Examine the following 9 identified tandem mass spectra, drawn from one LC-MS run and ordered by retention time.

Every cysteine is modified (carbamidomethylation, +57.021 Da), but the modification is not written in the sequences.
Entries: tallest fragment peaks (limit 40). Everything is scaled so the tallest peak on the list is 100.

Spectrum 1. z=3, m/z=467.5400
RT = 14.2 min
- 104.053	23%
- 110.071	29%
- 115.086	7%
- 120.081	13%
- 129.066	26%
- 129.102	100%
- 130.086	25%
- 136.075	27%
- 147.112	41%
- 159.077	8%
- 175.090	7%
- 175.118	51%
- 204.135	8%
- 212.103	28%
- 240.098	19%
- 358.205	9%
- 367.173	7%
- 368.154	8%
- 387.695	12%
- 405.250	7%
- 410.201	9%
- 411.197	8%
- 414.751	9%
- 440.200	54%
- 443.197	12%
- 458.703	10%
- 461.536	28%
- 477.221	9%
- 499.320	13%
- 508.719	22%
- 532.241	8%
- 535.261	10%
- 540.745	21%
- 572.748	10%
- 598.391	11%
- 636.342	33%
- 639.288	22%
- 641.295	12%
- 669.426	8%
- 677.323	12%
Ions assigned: {"y1": 175.118, "y6^2": 443.197, "y7^2": 508.719, "y8^2": 572.748, "b7^2": 458.703, "y6-CH4SO^2": 411.197, "y8-CH4SO^2": 540.745, "b2-NH3": 240.098, "b3-H2O": 367.173, "b3-NH3": 368.154, "prec-H2O^3": 461.536, "imm(M)": 104.053, "imm(Y)": 136.075}
Proposed peptide: QQQMRDEYM[+15.9949]R
P(correct): 95%
Other possibilities: n/a

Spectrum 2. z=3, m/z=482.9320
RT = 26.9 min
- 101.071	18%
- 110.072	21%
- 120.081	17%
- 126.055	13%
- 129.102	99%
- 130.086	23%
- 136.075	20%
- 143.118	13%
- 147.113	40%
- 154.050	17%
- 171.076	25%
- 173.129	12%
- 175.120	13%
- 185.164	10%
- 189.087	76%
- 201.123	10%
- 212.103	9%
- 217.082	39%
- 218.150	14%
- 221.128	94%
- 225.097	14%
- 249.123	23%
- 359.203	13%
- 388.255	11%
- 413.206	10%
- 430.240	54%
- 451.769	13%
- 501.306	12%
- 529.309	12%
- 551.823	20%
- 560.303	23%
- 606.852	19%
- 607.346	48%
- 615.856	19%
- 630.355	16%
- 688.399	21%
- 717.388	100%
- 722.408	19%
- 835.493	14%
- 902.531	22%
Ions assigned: {"y1": 147.113, "y2": 218.150, "y4": 388.255, "y6": 560.303, "y7": 688.399, "y9": 902.531, "y9^2": 451.769, "y10^2": 501.306, "y11^2": 551.823, "y12^2": 615.856, "b2": 217.082, "y1-H2O": 129.102, "y1-NH3": 130.086, "y2-NH3": 201.123, "y12-H2O^2": 606.852, "y12-NH3^2": 607.346, "a2": 189.087, "imm(Q)": 101.071}
Proposed peptide: SEQTVTIKGDGIAK
P(correct): 99%
Other possibilities: n/a

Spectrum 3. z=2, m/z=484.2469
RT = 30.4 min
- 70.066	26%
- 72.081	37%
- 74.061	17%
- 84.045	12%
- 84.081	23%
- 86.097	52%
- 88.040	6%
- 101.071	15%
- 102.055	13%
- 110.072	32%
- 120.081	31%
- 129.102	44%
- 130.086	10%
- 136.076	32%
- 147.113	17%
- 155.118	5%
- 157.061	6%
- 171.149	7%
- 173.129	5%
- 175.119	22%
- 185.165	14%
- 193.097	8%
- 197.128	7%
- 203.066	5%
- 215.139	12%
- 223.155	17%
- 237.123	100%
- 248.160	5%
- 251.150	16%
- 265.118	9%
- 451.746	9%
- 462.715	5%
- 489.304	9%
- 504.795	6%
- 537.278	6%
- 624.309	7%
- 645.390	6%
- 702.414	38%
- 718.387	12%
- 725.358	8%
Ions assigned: {"y1": 175.119, "y4": 537.278, "y5": 624.309, "y6": 725.358, "a1": 102.055, "a2": 215.139, "imm(T)": 74.061, "imm(E-H2O)": 84.045, "imm(L/I)": 86.097, "imm(F)": 120.081}
Proposed peptide: ELTSNTFR
P(correct): 99%
Other possibilities: n/a

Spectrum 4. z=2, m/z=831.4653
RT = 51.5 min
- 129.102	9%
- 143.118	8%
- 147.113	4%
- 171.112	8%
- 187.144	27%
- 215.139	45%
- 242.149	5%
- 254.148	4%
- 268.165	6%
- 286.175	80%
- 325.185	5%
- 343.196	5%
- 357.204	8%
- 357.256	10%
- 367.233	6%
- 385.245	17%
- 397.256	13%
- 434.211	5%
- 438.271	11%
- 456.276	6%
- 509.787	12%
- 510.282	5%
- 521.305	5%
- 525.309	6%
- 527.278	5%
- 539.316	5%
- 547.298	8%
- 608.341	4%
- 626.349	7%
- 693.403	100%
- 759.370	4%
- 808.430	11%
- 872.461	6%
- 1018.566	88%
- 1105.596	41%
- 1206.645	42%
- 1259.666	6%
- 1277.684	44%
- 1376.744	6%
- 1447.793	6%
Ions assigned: {"y1": 147.113, "y3": 397.256, "y4": 525.309, "y6": 693.403, "y7": 808.430, "y9": 1018.566, "y9^2": 509.787, "y10": 1105.596, "y11": 1206.645, "y12": 1277.684, "y13": 1376.744, "y14": 1447.793, "b2": 215.139, "b3": 286.175, "b4": 385.245, "b5": 456.276, "y1-H2O": 129.102, "y12-H2O": 1259.666, "b3-H2O": 268.165, "b4-H2O": 367.233, "b5-H2O": 438.271, "b6-H2O": 539.316, "b7-H2O": 626.349, "a2": 187.144, "int(AV-CO)": 143.118, "int(AV)": 171.112, "int(AVA)": 242.149, "int(AVAT)": 343.196, "int(PAQH)": 434.211, "int(PAQHL)": 547.298}
Proposed peptide: TLAVATSPIDPAQHLK
P(correct): 99%
Other possibilities: n/a

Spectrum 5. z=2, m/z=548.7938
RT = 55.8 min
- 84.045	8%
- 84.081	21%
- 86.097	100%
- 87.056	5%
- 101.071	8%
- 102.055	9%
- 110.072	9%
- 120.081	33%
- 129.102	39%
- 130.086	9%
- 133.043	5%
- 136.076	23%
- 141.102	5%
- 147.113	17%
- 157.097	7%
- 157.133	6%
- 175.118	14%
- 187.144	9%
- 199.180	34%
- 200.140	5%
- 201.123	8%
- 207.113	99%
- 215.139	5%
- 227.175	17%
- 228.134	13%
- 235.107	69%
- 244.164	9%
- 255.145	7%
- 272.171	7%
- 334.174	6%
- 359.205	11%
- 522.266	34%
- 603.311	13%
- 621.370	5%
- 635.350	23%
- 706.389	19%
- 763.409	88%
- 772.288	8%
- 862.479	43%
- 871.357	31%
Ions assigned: {"y1": 175.118, "y2": 272.171, "y3": 359.205, "y4": 522.266, "y5": 635.350, "y6": 706.389, "y7": 763.409, "y8": 862.479, "b2": 235.107, "b3": 334.174, "y2-NH3": 255.145, "a2": 207.113, "int(VG-CO)": 129.102, "int(VG)": 157.097, "int(VGA)": 228.134, "imm(L/I)": 86.097, "imm(F)": 120.081, "imm(Y)": 136.076}
Proposed peptide: SFVGAIYSPR
P(correct): 99%
Other possibilities: n/a

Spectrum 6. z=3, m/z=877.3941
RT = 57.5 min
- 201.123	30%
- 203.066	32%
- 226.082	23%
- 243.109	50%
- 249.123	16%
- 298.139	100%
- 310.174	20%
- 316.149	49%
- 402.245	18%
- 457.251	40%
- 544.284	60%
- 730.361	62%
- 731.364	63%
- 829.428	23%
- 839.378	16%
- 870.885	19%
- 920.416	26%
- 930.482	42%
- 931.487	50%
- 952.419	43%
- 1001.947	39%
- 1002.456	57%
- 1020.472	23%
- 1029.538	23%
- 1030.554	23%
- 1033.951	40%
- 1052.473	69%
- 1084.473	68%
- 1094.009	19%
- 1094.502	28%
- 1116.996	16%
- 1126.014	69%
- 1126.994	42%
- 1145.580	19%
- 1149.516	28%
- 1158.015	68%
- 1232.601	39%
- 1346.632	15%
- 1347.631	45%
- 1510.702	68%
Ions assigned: {"y2": 310.174, "y13^2": 870.885, "y14^2": 952.419, "y15^2": 1033.951, "y16^2": 1084.473, "y17^2": 1158.015, "b2": 203.066, "b3": 316.149, "y14-CH4SO^2": 920.416, "y15-CH4SO^2": 1001.947, "y16-CH4SO^2": 1052.473, "y17-CH4SO^2": 1126.014, "b3-H2O": 298.139, "y15-CH4SO^2 isotope": 1002.456}
Proposed peptide: DSIFTYYNQEHREEM[+15.9949]M[+15.9949]TLYK
P(correct): 90%
Other possibilities: n/a
Looks chimeric with: NQYDSDVTVWSPQGR [z=2] - b2 243.109, y4 457.251, y5 544.284, y6 730.361, y7 829.428, y8 930.482, y12 1346.632

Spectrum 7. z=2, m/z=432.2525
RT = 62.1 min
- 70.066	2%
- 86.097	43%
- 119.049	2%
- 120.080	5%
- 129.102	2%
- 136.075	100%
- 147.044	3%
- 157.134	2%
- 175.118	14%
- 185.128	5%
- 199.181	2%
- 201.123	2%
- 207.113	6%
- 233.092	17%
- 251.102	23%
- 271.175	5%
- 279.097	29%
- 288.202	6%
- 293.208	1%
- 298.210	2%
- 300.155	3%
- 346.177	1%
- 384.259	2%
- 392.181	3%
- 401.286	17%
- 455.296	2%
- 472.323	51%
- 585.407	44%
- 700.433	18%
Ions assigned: {"y1": 175.118, "y2": 288.202, "y3": 401.286, "y4": 472.323, "y5": 585.407, "y5^2": 293.208, "y6": 700.433, "b2": 279.097, "b3": 392.181, "y2-NH3": 271.175, "y3-NH3": 384.259, "y4-NH3": 455.296, "a2": 251.102, "int(IA-CO)": 157.134, "int(IA)": 185.128, "int(IAL)": 298.210, "int(DIA)": 300.155, "imm(L/I)": 86.097, "imm(Y)": 136.075}
Proposed peptide: YDIALLR
P(correct): 98%
Other possibilities: n/a

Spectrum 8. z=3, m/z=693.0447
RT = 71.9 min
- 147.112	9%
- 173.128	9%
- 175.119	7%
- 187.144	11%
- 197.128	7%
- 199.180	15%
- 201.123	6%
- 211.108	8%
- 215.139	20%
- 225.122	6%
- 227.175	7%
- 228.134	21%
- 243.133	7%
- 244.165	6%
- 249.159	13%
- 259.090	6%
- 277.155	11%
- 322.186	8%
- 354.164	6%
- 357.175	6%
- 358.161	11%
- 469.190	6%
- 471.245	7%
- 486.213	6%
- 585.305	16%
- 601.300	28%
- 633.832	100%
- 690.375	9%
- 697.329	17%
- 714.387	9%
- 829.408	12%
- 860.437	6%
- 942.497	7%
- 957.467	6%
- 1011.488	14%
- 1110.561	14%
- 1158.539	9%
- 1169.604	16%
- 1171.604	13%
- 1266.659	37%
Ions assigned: {"y1": 175.119, "y10": 1169.604, "y10^2": 585.305, "y11": 1266.659, "y11^2": 633.832, "y12^2": 690.375, "b2": 228.134, "b3": 357.175, "b4": 486.213, "b2-NH3": 211.108, "b4-NH3": 469.190, "int(IL-CO)": 199.180, "int(LE-CO)": 215.139, "int(LE-H2O)": 225.122, "int(IL)": 227.175, "int(LE)": 243.133, "int(EE)": 259.090, "int(EEV)": 358.161, "int(EEVI)": 471.245}
Proposed peptide: VQEEVILPPGLEHSFVQR
P(correct): 90%
Other possibilities: n/a

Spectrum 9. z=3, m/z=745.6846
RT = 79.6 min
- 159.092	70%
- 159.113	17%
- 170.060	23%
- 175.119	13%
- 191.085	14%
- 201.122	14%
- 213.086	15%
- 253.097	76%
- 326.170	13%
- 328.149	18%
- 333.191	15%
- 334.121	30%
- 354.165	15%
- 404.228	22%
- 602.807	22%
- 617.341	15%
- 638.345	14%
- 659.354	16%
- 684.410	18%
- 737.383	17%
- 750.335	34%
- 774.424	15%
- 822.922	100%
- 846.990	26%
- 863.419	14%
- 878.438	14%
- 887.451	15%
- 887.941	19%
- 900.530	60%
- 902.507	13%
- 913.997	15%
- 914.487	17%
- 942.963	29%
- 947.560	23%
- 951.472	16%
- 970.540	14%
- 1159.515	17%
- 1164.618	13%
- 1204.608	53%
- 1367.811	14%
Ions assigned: {"y2": 333.191, "y3": 404.228, "y10": 1204.608, "y10^2": 602.807, "y11^2": 659.354, "y14^2": 822.922, "y16^2": 951.472, "b2": 334.121, "y15-H2O^2": 878.438, "y16-NH3^2": 942.963, "int(EPT)": 328.149, "imm(W)": 159.092}
Proposed peptide: WM[+15.9949]QEPTEIPGLRDFDAWK
P(correct): 90%
Other possibilities: n/a

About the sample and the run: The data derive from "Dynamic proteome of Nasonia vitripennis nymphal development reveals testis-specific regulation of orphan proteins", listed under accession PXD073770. Source species: Nasonia vitripennis. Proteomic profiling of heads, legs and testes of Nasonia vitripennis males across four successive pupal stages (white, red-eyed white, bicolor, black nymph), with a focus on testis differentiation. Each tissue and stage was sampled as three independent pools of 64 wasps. enzyme=trypsin. The instrument used was Q Exactive HF.